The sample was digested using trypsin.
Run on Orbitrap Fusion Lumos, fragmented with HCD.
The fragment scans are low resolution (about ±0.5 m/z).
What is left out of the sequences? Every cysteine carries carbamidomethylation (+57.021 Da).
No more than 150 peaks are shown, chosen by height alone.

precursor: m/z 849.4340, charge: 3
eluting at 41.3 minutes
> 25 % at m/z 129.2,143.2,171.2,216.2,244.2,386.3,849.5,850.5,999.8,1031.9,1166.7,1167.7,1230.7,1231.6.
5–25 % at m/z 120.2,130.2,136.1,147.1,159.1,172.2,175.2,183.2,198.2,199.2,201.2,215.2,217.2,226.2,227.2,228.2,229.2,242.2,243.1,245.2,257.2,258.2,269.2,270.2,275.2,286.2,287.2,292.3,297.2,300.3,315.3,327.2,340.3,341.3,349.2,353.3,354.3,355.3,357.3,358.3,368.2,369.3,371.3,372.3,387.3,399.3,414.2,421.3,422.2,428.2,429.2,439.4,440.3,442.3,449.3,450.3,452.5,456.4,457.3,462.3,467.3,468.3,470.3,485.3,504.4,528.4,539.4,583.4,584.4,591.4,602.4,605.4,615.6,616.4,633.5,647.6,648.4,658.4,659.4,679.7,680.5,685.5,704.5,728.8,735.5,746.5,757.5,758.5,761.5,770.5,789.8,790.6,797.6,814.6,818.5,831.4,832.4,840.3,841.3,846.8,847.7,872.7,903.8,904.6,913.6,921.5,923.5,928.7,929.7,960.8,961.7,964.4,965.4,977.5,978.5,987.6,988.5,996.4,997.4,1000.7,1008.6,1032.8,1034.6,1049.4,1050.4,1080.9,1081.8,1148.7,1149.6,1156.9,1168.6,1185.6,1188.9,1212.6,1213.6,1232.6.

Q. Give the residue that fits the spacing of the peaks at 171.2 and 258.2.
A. The peaks are 87.0 apart, matching serine (S) with residue mass 87.0.

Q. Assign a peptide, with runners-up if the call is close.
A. VASQVAALDIGYKPGVNNM[Oxidation]TEQPK (prob. 99%)

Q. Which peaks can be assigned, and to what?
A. [(129.2, "y1-18"), (136.1, "Imm-Y"), (143.2, "a2"), (147.1, "y1"), (171.2, "b2"), (244.2, "y2"), (258.2, "b3"), (368.2, "b4-18"), (386.3, "b4"), (387.3, "b4 M+1"), (485.3, "b5"), (602.4, "y5"), (761.5, "y13^2+"), (846.8, "y15^2+"), (960.8, "y17^2+"), (977.5, "y8"), (978.5, "y8 M+1"), (996.4, "y18^2+"), (1031.9, "y19^2+"), (1188.9, "y22^2+ or b12"), (1230.7, "y11"), (1231.6, "y11 M+1")]